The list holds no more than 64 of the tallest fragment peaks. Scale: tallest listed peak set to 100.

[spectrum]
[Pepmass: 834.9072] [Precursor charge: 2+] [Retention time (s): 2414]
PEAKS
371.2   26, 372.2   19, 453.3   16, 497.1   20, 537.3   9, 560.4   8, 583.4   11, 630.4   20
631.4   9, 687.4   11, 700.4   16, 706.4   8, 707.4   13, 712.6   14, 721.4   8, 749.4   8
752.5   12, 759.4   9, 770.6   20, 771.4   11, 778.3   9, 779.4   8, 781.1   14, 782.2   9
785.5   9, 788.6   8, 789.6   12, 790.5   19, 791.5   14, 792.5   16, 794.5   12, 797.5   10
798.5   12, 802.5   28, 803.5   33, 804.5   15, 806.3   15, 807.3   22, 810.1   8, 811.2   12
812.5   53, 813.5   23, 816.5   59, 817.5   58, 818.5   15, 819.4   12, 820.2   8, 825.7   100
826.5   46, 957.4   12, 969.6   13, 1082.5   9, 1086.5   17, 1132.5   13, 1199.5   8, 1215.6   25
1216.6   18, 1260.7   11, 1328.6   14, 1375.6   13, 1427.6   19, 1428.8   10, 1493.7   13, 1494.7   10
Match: LQVELEQEYQDKF - firm
Mods: none | Intensity explained: 25% | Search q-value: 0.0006 | Observed mass: 1667.800 Da | Cleavage: one end was not made by the enzyme | Order not fixed by the main ion series: L1-Q2, Q7-E8, K12-F13
Peak labels: prec-18(2+) at 825.7 | y11 at 1427.6 | y8 at 1086.5 | b4-17 at 453.3 | y5 at 700.4 | y10 at 1328.6 | b9 at 1132.5 | b8 at 969.6 | b11 at 1375.6 | y7 at 957.4 | b10 at 1260.7 | b5 at 583.4 | y11+i at 1428.8 | y4 at 537.3 | y9 at 1199.5

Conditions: The measurements used Orbitrap Fusion ETD as the mass spectrometer and CID for fragmentation. Expect fragment mass errors of up to 0.5 m/z. Origin: chemical peptide synthesis.